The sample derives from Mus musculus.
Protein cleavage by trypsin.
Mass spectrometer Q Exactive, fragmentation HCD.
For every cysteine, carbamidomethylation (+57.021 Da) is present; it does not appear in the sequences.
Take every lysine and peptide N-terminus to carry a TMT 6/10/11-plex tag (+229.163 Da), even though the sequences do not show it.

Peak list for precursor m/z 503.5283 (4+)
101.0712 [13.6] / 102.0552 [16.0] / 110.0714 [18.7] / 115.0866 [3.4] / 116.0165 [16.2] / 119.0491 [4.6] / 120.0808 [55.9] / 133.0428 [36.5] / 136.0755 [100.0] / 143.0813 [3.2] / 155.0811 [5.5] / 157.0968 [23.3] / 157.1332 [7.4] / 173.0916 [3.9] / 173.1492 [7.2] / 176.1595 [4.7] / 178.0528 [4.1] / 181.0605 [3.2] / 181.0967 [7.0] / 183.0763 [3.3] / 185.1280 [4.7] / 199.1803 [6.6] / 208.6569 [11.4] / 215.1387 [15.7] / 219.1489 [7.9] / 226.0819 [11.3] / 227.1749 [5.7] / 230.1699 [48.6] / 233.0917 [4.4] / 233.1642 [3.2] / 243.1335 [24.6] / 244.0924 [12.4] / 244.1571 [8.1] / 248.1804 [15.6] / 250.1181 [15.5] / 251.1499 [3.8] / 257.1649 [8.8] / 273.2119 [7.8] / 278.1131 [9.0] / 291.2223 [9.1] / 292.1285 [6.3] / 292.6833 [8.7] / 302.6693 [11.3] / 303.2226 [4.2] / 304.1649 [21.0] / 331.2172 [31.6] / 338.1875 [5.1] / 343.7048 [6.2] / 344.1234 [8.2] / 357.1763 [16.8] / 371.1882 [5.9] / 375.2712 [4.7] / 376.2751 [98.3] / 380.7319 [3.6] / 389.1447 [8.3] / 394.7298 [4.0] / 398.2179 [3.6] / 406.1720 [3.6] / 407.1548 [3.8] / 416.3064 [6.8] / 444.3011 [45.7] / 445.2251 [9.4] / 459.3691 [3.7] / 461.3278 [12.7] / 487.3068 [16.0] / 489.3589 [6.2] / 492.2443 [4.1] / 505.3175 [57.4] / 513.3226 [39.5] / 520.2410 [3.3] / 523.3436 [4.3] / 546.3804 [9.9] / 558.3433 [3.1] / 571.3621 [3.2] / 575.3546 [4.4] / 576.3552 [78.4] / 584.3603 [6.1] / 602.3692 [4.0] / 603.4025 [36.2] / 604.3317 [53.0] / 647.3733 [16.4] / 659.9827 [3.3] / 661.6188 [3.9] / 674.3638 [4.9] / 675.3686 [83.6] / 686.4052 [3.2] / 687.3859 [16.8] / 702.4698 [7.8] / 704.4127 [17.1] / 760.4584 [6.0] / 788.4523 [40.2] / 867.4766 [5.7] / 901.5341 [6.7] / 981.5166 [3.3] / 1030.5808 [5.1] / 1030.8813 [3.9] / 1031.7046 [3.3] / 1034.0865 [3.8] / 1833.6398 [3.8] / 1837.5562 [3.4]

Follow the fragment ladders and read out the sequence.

With a charge of 4+, the precursor at m/z 503.5283 amounts to 2010.084 Da as a neutral molecule.

y series, read from the C-terminus, beginning at water plus a proton (19.018):
y1 376.2751: +357.2573 = K(+229.16)
y2 505.3175: +129.0424 = E
y3 576.3552: +71.0377 = A
y4 704.4127: +128.0575 = Q
y5 867.4766: +163.0639 = Y
y6 981.5166: +114.0400 = N
Last y ion to MH+: 1029.57 = a gap of unknown composition

Starting from a proton (1.007), the b series reads from the N-terminus:
b1 331.2172: +330.2099 = T with the terminal +229.16
b2 444.3011: +113.0839 = L/I
b3 604.3317: +160.0306 = C(+57.02)
b4 675.3686: +71.0369 = A
b5 788.4523: +113.0837 = L/I
b6 901.5341: +113.0818 = L/I
b7 1030.5808: +129.0467 = E

Sequence matched: TICAILENYQAEK (theoretical mass 2010.086 Da). Telling L from I takes more than these masses.

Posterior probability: 0.99
Fragment annotation: immonium Q = 101.07; immonium E = 102.06; immonium C(cam) = 133.04; immonium Y = 136.08; AI-CO internal = 157.13; AI internal = 185.13; IL-CO internal = 199.18; LE-CO internal = 215.14; EN-H2O internal = 226.08; IL internal = 227.17; tag ion = 230.17; LE internal = 243.13; EN internal = 244.09; y2-H2O++ = 244.16; NY-CO internal = 250.12; NY internal = 278.11; YQ internal = 292.13; a1+ = 303.22; b1+ = 331.22; y4-H2O++ = 343.70; LEN internal = 357.18; y1+ = 376.28; ENY-H2O internal = 389.14; NYQ internal = 406.17; ENY internal = 407.15; a2+ = 416.31; b2+ = 444.30; y2-H2O+ = 487.31; y2+ = 505.32; LENY internal = 520.24; y3-H2O+ = 558.34; y3+ = 576.36; b3+ = 604.33; a4+ = 647.37; b4+ = 675.37; y4-H2O+ = 686.41; y4-NH3+ = 687.39; y4+ = 704.41; a5+ = 760.46; b5+ = 788.45; y5+ = 867.48; b6+ = 901.53; y6+ = 981.52; b7+ = 1030.58